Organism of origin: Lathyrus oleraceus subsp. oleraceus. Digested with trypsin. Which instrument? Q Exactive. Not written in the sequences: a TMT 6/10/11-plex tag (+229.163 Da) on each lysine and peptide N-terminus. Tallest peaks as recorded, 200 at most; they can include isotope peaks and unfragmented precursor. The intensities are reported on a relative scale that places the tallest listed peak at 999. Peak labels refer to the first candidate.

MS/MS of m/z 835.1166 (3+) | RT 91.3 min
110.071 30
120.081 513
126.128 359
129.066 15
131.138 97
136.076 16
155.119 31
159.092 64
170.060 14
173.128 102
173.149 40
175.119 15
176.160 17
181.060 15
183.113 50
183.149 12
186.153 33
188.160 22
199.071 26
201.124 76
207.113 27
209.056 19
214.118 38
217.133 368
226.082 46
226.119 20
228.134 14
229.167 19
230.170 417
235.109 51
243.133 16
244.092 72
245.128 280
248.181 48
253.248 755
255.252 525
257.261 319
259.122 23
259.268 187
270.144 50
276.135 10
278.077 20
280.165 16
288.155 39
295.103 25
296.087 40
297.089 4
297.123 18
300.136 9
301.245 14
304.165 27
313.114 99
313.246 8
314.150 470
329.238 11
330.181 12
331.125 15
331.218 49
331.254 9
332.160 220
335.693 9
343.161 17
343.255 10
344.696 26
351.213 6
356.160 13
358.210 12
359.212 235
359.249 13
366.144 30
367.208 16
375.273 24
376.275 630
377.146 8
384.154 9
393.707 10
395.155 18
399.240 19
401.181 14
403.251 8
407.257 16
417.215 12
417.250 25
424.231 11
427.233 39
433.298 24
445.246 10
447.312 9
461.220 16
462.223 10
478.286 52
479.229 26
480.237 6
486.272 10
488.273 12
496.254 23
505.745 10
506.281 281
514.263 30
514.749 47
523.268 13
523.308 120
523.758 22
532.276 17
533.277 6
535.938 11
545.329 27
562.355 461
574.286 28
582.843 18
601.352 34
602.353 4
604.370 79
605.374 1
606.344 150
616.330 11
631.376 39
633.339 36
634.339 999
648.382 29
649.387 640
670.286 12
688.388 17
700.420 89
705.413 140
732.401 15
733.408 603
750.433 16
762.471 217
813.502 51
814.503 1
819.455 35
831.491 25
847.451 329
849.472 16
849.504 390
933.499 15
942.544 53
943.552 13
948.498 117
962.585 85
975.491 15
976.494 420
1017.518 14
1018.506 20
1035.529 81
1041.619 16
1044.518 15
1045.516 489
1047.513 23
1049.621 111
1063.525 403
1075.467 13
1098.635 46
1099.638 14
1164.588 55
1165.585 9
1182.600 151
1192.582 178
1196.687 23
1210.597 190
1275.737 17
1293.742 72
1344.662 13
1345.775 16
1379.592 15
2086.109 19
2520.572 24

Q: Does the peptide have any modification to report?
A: No, none.

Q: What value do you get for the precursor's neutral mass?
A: Taking the proton mass 1.00728 off the m/z and then multiplying by 3 gives 2502.328 Da.

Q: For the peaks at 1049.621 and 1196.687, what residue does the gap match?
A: The gap equals 147.066 and corresponds to phenylalanine (F), which has a residue mass of 147.068.

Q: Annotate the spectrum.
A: y1 376.275, y2 562.355, y3 649.387, y4 762.471, y5 849.504, y6 962.585, y7 1049.621, y8 1196.687, y9 1293.742, b1 359.212, b2 506.281, b3 634.339, b4 733.408, b5 847.451, b6 976.494, b7 1063.525, b8 1210.597, y1-NH3 359.249, y2-NH3 545.329, y3-H2O 631.376, y5-H2O 831.491, y9-H2O 1275.737, b2-H2O 488.273, b3-H2O 616.330, b7-H2O 1045.516, b8-H2O 1192.582, a1 331.218, a2 478.286, a3 606.344, a4 705.413, a5 819.455, a6 948.498, a7 1035.529, a8 1182.600, int. SI-CO 173.128, int. SI-H2O 183.113, int. SI 201.124, int. SF-CO 207.113, int. VN 214.118, int. FP-CO 217.133, int. NE-H2O 226.082, int. QV 228.134, int. SF 235.109, int. NE 244.092, int. FP 245.128, int. SIS-H2O 270.144, int. FQ 276.135, int. SIS 288.155, int. NES-H2O 313.114, int. SFP-H2O 314.150, int. NES 331.125, int. SFP 332.160, int. VNE 343.161, int. PFSI 445.246, int. SFPF 479.229, int. PFSIS 532.276, F immonium 120.081, W immonium 159.092, cleaved tag 230.170, reporter 126.128, reporter 131.138, int. SFPF 13C 480.237, int. PFSIS 13C 533.277

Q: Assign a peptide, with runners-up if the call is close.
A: EFQVNESFPFSISLSWK (firm)

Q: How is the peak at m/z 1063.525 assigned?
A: That peak, m/z 1063.525, is b7: the first 7 residues (EFQVNES), charge 1+.

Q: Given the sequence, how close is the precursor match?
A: Error in ppm: +3.2 (calculated m/z 835.1140).

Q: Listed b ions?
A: b1, b2, b3, b4, b5, b6, b7 and b8.